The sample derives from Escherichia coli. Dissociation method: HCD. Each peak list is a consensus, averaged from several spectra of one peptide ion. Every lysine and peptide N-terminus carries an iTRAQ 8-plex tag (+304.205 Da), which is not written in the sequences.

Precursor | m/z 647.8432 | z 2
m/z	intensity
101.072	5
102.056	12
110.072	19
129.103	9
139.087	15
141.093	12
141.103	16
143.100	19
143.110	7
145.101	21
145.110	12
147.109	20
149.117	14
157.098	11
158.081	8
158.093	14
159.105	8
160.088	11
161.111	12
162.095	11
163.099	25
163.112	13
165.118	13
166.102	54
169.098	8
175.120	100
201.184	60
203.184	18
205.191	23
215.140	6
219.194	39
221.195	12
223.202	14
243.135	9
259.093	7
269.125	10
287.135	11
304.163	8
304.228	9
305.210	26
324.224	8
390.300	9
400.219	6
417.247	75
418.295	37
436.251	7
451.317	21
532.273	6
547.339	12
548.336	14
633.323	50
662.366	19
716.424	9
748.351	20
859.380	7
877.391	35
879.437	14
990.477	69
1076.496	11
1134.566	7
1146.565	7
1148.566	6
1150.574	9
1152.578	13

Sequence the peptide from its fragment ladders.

The precursor at m/z 647.8432 with charge 2+ has a neutral mass of 1293.672 Da.

y series | from C-terminus | start H2O + H+ (19.018):
y1 175.120: +156.102 = R
y2 304.163: +129.043 = E
y3 417.247: +113.084 = L/I
y4 532.273: +115.026 = D
y5 633.323: +101.050 = T
y6 748.351: +115.028 = D
y7 877.391: +129.040 = E
The whole peptide (MH+) lies 417.29 above the last y ion, matching L/I with the terminal +304.21

Beginning at a proton (1.007), read the b ions from the N-terminus:
b1 418.295: +417.288 = L/I with the terminal +304.21
b2 547.339: +129.044 = E
b3 662.366: +115.027 = D

The peptide matched here is IEDTDLER; its mass is calculated as 1293.672 Da. The mass differences alone cannot distinguish L from I.

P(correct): 0.99
What each peak is:
ion	m/z
imm(E)	102.056
y1-17	158.093
y1	175.120
y2-17	287.135
y2	304.163
whole tag	305.210
a1	390.300
y3-17	400.219
y3	417.247
b1	418.295
y4	532.273
b2	547.339
y5	633.323
b3	662.366
y6	748.351
y7-18	859.380
y7	877.391